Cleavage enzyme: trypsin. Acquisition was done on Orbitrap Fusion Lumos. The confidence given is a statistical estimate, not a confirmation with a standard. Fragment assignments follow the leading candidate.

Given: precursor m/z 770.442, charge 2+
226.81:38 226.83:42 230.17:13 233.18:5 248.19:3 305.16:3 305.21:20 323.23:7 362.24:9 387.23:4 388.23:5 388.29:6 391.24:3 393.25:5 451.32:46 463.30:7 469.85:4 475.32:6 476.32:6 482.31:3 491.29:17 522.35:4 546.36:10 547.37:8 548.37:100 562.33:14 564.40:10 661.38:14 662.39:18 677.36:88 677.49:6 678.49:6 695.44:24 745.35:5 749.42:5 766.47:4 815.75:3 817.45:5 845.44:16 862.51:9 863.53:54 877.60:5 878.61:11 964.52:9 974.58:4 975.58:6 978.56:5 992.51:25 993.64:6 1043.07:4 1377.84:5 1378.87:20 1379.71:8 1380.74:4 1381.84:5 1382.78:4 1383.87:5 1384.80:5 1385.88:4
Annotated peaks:
m/z 451.32: y1 +K(tmtpro)
m/z 548.37: y2 +P
m/z 695.44: y3 +F
m/z 863.53: y5 +PA
m/z 978.56: y6 +D
m/z 491.29: b1 +(tmtpro)-W
m/z 562.33: b2 +A
m/z 677.36: b3 +D
m/z 845.44: b5 +PA
m/z 992.51: b6 +F
m/z 463.30: a1
m/z 964.52: a6
m/z 305.21: tag ion
Possible sequences:
1. (tmtpro)-WADPAFPK(tmtpro) (99%)
Formula: C62[13C]14H112N12[15N]4O17; Calculated monoisotopic mass: 1538.8742 Da; Bonds covered: 6 of 7; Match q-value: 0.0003